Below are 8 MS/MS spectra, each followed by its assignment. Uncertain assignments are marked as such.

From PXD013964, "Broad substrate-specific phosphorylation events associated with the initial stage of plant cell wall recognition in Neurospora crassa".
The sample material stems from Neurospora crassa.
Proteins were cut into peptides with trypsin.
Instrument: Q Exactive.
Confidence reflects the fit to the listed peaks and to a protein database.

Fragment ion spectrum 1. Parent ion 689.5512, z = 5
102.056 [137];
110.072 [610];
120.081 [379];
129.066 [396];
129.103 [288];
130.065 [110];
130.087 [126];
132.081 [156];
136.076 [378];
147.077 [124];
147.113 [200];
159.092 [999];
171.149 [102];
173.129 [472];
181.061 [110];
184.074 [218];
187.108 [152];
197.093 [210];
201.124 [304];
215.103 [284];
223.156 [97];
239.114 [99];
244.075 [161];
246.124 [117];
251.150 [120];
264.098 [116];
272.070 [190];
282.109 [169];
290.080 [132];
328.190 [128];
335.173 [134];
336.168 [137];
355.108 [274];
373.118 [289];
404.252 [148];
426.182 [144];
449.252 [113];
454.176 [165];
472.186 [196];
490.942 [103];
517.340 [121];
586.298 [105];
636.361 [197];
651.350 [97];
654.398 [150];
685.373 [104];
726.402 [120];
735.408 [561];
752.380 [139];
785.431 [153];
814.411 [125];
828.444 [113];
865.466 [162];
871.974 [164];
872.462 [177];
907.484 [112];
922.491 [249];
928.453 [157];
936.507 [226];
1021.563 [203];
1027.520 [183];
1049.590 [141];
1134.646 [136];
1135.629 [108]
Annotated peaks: 102.056 = a(1) | 110.072 = imm. H | 129.103 = y(1)-18 | 130.087 = y(1)-17 | 136.076 = imm. Y | 147.113 = y(1) | 159.092 = imm. W | 173.129 = internal TV-28 | 201.124 = internal TV | 223.156 = internal HI-28 | 239.114 = internal TH | 251.150 = internal HI | 272.070 = b(2)-18 | 290.080 = b(2) | 336.168 = internal PTH | 373.118 = b(3)-18 | 404.252 = y(4) | 449.252 = internal PTHL | 472.186 = b(4)-18 | 517.340 = y(5) | 636.361 = y(11)^2+ | 654.398 = y(6) | 726.402 = y(13)-18^2+ | 735.408 = y(13)^2+ | 785.431 = y(7) | 828.444 = y(14)^2+ | 871.974 = y(15)^2+ | 907.484 = y(16)^2+ | 922.491 = y(8) | 1021.563 = y(9) | 1134.646 = y(10)
Interpretation: EC(cam)TVVYATHILDNLASWPTHLVHMHLGTVK selected as M+1 [0.50]; else EC(cam)TVVYATHILDN(deam)LASWPTHLVHMHLGTVK [0.40]
The 1 Da shift has two readings: isotope or deamidation.

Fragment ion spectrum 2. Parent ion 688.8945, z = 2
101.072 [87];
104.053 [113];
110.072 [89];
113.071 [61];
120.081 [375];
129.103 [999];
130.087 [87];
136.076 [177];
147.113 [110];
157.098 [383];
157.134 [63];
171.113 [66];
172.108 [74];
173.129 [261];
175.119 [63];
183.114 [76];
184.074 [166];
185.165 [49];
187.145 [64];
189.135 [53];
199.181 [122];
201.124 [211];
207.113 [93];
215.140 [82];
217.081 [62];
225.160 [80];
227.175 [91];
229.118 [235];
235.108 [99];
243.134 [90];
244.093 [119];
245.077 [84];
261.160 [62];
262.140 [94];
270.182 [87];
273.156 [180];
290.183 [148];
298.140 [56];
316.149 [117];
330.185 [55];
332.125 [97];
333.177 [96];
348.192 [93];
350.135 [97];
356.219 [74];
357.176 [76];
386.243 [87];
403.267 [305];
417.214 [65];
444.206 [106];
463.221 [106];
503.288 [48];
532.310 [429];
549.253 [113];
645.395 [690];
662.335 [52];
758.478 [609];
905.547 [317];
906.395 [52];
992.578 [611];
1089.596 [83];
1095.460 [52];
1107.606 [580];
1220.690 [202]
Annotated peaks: 120.081 = imm. F | 129.103 = a(2) | 157.098 = b(2) | 172.108 = y(1)-17 | 187.145 = internal IT-28 | 189.135 = y(1) | 199.181 = internal LI-28 | 201.124 = internal LD-28 | 207.113 = internal SF-28 | 215.140 = internal IT | 227.175 = internal LI | 229.118 = internal LD | 235.108 = internal SF | 243.134 = internal IE | 261.160 = internal FL | 270.182 = b(3) | 273.156 = y(2)-17 | 290.183 = y(2) | 298.140 = internal LDS-18 | 316.149 = internal LDS | 332.125 = internal DSF-18 | 348.192 = internal SFL | 350.135 = internal DSF | 356.219 = internal LIE | 386.243 = y(3)-17 | 403.267 = y(3) | 463.221 = internal LDSF | 503.288 = internal FLIE | 532.310 = y(4) | 645.395 = y(5) | 758.478 = y(6) | 905.547 = y(7) | 992.578 = y(8) | 1089.596 = y(9)-18 | 1107.606 = y(9) | 1220.690 = y(10)
Interpretation: GVLDSFLIEITR(me) [0.90]
Elemental formula: C63H105N15O19 | Intensity explained: 76% | Bonds covered: 10 of 11

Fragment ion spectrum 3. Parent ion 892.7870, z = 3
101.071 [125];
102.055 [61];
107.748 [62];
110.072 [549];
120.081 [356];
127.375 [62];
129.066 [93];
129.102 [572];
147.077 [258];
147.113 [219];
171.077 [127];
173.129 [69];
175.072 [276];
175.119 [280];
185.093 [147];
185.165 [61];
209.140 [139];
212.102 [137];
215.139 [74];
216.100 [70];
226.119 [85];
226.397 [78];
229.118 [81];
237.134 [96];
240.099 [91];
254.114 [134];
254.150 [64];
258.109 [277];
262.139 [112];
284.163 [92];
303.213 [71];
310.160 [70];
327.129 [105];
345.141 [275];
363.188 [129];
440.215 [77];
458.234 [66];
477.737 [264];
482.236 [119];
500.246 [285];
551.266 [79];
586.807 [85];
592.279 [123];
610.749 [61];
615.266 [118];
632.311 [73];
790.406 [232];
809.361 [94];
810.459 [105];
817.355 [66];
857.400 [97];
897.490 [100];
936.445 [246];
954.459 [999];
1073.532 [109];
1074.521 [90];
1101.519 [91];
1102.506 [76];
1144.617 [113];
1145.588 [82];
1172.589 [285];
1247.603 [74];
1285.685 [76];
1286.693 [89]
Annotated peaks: 110.072 = imm. H | 120.081 = imm. F | 129.102 = y(1)-18 | 147.077 = a(2) | 147.113 = y(1) | 175.072 = b(2) | 212.102 = internal PN | 258.109 = b(3)-18 | 262.139 = y(2) | 345.141 = b(4)-18 | 363.188 = y(3) | 477.737 = y(8)^2+ | 482.236 = y(4)-18 | 500.246 = y(4) | 551.266 = y(9)^2+ | 586.807 = b(11)^2+ | 592.279 = internal PNKDH | 615.266 = y(5) | 790.406 = b(8) | 857.400 = y(7) | 936.445 = y(8)-18 | 954.459 = y(8) | 1073.532 = b(10) | 1101.519 = y(9) | 1172.589 = b(11) | 1285.685 = b(12) | 1286.693 = b(12) isotope
Interpretation: SSTSLSARPWVLSTTFPNKDHTDK selected as M+1 [0.99]
Elemental formula: C117H183N33O39 | Intensity explained: 65% | Bonds covered: 13 of 23

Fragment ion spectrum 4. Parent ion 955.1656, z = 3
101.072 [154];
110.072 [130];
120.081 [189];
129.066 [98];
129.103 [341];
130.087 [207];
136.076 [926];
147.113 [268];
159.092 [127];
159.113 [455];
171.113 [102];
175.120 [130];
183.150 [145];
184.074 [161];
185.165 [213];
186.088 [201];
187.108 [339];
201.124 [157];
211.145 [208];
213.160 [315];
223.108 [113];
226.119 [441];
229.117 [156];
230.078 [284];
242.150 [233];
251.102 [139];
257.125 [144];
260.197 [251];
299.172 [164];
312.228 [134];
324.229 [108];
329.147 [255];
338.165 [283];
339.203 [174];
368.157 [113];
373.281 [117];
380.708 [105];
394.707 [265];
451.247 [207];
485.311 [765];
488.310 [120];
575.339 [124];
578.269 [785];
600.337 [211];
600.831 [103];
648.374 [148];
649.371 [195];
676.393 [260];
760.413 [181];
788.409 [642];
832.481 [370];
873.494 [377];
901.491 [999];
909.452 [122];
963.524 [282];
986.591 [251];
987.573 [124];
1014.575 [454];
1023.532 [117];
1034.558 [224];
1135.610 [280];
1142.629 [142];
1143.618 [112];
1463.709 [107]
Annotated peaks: 101.072 = imm. Q | 129.066 = internal GA | 129.103 = y(1)-18 | 130.087 = y(1)-17 | 136.076 = imm. Y | 147.113 = y(1) | 183.150 = internal PL-28 | 186.088 = internal QG | 201.124 = internal VT | 211.145 = internal PL | 229.117 = internal DL | 230.078 = internal GGD | 242.150 = internal IQ | 257.125 = internal QGA | 260.197 = y(2) | 299.172 = internal IQG | 324.229 = internal PLI | 329.147 = internal GGDV | 338.165 = b(6)^2+ | 373.281 = y(3) | 394.707 = b(7)^2+ | 451.247 = b(8)^2+ | 488.310 = y(4) | 575.339 = y(5) | 578.269 = b(5) | 600.337 = b(11)^2+ | 676.393 = y(6) | 760.413 = a(7) | 788.409 = b(7) | 832.481 = y(8) | 873.494 = a(8) | 901.491 = b(8) | 963.524 = y(9) | 1014.575 = b(9) | 1034.558 = y(10) | 1135.610 = y(11) | 1142.629 = b(10)
Interpretation: RYGSNPLIIQGAGAGGDVTAMGVTSDLLK selected as M+2 [0.90]; else RYGSNPLIIQ(deam)GAGAGGDVTAMGVTSDLLK selected as M+1 [0.05]
The 1 Da shift has two readings: isotope or deamidation.
Elemental formula: C123H205N35O41S | Intensity explained: 66% | Bonds covered: 17 of 28

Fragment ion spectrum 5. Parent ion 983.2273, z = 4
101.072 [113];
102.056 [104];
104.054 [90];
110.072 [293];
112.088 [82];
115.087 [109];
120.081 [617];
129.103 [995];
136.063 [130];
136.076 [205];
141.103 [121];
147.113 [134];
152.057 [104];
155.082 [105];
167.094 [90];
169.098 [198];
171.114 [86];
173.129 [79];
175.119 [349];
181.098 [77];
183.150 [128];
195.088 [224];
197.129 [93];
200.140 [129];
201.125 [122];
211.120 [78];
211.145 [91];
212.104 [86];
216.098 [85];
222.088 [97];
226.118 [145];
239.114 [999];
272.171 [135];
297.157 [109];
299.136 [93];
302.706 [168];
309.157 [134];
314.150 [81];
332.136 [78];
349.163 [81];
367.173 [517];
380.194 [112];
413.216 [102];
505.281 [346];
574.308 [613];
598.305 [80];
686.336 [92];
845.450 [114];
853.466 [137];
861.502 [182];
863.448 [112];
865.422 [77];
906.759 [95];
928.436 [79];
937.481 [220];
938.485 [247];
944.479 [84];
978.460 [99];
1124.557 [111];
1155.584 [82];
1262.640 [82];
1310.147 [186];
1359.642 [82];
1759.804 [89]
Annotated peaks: 101.072 = imm. Q | 102.056 = imm. E | 104.054 = imm. M | 110.072 = imm. H | 112.088 = imm. R-17 | 120.081 = imm. F | 175.119 = y(1) | 211.120 = a(2) | 212.104 = internal PGG | 239.114 = b(2) | 299.136 = internal PGGS | 349.163 = b(3)-18 | 367.173 = b(3) | 380.194 = y(7)-17^2+ | 863.448 = y(8) | 865.422 = b(9) | 978.460 = y(9) | 1310.147 = y(26)-98^2+
Interpretation: THQPGGSVTFAKPPVIASRGT(ph)PVGEPADDDSLNTAAMR selected as M+2 [0.40]; else THQPGGSVTFAKPPVIAS(ph)RGTPVGEPADDDSLNTAAMR selected as M+2 [0.15]
The fragments leave the site open.

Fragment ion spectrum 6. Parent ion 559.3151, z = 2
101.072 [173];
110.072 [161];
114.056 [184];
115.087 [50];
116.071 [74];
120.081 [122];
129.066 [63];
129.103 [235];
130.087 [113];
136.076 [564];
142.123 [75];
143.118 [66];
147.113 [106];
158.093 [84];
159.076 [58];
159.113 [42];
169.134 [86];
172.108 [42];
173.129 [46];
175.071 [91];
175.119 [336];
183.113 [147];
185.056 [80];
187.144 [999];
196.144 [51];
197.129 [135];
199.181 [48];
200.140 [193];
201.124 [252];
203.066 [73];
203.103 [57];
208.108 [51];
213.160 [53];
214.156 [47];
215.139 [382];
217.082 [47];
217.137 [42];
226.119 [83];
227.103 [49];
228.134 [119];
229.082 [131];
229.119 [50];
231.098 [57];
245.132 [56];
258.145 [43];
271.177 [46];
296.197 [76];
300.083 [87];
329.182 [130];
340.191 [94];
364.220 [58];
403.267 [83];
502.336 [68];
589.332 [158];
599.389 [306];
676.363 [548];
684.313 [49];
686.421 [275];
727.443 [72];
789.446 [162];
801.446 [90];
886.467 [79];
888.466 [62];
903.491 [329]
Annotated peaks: 158.093 = y(1)-17 | 175.119 = y(1) | 187.144 = a(2) | 197.129 = b(2)-18 | 215.139 = b(2) | 258.145 = internal ISG | 271.177 = y(2)-17 | 329.182 = b(3) | 589.332 = y(5) | 676.363 = y(6) | 789.446 = y(7) | 886.467 = y(8)-17 | 903.491 = y(8)
Interpretation: TLNISGTE(me)LR [0.85]
Elemental formula: C47H84N14O17 | Intensity explained: 39% | Bonds covered: 5 of 9

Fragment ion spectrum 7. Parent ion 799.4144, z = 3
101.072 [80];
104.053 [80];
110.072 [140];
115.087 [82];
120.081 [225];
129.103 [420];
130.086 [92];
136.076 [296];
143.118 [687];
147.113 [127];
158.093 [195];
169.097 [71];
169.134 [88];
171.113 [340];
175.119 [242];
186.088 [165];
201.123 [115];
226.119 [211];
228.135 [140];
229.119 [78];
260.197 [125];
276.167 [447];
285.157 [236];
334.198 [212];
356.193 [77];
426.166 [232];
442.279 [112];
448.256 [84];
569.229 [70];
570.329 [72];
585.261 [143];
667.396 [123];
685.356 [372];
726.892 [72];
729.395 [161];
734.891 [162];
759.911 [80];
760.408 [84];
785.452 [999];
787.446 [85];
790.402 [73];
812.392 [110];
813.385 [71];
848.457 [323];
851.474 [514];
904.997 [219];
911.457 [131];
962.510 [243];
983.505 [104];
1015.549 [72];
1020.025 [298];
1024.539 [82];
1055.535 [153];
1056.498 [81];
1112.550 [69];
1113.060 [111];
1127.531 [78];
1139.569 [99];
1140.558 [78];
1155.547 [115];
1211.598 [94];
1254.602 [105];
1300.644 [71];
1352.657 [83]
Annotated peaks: 101.072 = imm. Q | 104.053 = imm. M | 115.087 = a(2) | 158.093 = y(1)-17 | 175.119 = y(1) | 285.157 = b(4) | 442.279 = y(4) | 813.385 = b(9) | 1015.549 = y(9) | 1155.547 = b(13)
Interpretation: AAAAGERGEDGAVPQMETIVPLGR selected as M+1 [0.50]

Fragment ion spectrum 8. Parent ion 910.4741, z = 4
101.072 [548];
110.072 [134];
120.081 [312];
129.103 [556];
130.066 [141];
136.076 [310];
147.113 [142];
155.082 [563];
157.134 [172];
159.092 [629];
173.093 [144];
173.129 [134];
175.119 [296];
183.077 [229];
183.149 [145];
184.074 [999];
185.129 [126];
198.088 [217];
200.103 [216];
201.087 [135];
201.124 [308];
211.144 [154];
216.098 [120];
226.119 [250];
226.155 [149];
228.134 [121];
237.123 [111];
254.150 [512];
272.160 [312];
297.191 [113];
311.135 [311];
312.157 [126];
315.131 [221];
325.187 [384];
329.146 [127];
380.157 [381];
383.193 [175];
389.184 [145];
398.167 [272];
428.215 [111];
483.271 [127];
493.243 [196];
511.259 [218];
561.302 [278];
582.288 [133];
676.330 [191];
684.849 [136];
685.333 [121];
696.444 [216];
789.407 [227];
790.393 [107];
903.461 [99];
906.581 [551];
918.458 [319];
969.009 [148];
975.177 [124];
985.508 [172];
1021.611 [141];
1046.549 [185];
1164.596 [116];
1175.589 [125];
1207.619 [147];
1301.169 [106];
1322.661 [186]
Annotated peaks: 101.072 = imm. Q | 120.081 = imm. F | 136.076 = imm. Y | 159.092 = imm. W | 173.093 = a(2) | 175.119 = y(1) | 183.077 = b(2)-18 | 201.087 = b(2) | 228.134 = internal GVA | 254.150 = internal PGV | 272.160 = internal SLA | 311.135 = b(3)-18 | 325.187 = internal PGVA | 329.146 = b(3) | 389.184 = internal PQY | 398.167 = b(4)-18 | 511.259 = b(5)-18 | 561.302 = y(5) | 582.288 = b(6)-18 | 676.330 = y(6) | 789.407 = y(7) | 918.458 = y(8) | 969.009 = y(16)^2+ | 1046.549 = y(9) | 1175.589 = y(10) | 1207.619 = y(20)^2+ | 1322.661 = y(11)
Interpretation: EAQSLAIPGVAWSN(deam)FKPQYLIFEKELDEVSAR selected as M+2 [0.70]; else EAQSLAIPGVAWSNFKPQYLIFEKELDEVSAR selected as M+3 [0.20]
The 1 Da shift has two readings: isotope or deamidation.